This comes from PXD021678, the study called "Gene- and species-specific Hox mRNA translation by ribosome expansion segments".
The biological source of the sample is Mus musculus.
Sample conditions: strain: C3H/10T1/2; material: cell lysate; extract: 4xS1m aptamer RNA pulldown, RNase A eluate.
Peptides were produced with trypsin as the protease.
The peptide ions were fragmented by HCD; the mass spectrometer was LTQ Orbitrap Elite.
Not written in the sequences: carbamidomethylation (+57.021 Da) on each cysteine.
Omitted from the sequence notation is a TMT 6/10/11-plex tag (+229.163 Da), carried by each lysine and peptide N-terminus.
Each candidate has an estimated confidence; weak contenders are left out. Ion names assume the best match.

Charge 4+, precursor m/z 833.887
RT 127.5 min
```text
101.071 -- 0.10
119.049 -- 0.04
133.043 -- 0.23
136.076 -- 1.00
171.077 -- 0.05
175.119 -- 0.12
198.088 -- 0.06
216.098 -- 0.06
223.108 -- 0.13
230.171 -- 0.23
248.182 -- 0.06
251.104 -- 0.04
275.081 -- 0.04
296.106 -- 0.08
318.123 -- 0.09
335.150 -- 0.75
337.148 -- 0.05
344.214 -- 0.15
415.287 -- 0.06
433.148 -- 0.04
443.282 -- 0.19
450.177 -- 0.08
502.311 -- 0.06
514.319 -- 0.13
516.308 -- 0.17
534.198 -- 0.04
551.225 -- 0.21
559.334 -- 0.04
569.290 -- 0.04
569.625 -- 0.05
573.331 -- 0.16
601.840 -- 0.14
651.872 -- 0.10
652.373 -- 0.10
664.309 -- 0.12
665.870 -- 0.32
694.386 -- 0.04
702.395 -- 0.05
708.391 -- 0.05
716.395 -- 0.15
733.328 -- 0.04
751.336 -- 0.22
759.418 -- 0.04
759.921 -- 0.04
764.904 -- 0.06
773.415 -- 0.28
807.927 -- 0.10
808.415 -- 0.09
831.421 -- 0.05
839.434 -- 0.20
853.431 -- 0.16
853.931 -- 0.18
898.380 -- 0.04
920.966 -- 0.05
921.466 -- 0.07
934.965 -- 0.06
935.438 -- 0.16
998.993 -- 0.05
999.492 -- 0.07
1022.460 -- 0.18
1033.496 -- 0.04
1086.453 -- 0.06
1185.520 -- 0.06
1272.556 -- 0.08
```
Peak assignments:
ion	m/z
y1	175.119
y2	335.150
y3	450.177
y4	551.225
y5	664.309
y6	751.336
y7	898.380
y9	1086.453
b1	344.214
b2	443.282
b3	514.319
b5(2+)	516.308
b6(2+)	573.331
b7(2+)	601.840
b8(2+)	665.870
b9(2+)	716.395
b10(2+)	773.415
b11(2+)	853.431
b12(2+)	934.965
b13(2+)	998.993
y2-NH3	318.123
y3-NH3	433.148
y4-NH3	534.198
y6-H2O	733.328
y9-CH4SO	1022.460
y10-CH4SO	1185.520
y11-CH4SO	1272.556
b10-NH3(2+)	764.904
b14-H2O(2+)	1033.496
a2	415.287
int TN-H2O	198.088
int TN	216.098
int SY-CO	223.108
int SY	251.104
int NC	275.081
immonium Q	101.071
immonium C(cam)	133.043
immonium Y	136.076
intact tag	230.171
b11(2+) M+1	853.931
b13(2+) M+1	999.492
Suggested sequence: NVACKNGQTNCYQSYSTM[+15.9949]SITDCR (99%)
Elemental formula: C129[13C]8H220N38[15N]2O48S4
Backbone bonds with an ion: 20 of 23
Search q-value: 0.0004
Taxon: Bos taurus
Stretches of unproven order: C4-K5, S14-Y15, S16-T17